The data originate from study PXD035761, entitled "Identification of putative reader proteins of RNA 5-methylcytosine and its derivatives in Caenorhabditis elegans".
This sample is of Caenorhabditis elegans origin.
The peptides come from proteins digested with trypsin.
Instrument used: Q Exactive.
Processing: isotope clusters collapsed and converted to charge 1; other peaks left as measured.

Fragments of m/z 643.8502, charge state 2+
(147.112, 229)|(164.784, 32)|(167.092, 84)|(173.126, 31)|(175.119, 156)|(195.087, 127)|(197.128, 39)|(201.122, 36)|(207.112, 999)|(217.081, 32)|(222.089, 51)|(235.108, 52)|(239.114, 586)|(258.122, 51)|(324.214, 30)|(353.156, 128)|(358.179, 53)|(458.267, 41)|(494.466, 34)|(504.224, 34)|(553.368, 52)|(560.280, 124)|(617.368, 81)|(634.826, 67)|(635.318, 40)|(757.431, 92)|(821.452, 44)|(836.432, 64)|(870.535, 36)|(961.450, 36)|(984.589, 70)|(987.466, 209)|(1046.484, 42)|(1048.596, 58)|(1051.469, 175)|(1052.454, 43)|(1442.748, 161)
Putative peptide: THNIGFPLM[+15.9949]IK (almost certain, 99%)
Elemental formula: C59H95N15O15S
Error: +0.4 ppm
Bond coverage: 5 of 10
Protein: Acetyl-CoA carboxylase (pod-2, H2L0M0)
Residues: 344-354
Species: Caenorhabditis elegans
Neutral mass: 1285.686 Da
Order taken from the database: T1-H2, G5-F6, P7-I10
Peak annotations: y(1)+ = 147.112, b(2)+ = 239.114, b(3)+ = 353.156, int(PLM[+15.9949]) = 358.179, y(5)-CH4SO+ = 553.368, y(5)+ = 617.368, y(7)+ = 821.452, y(9)-CH4SO+ = 984.589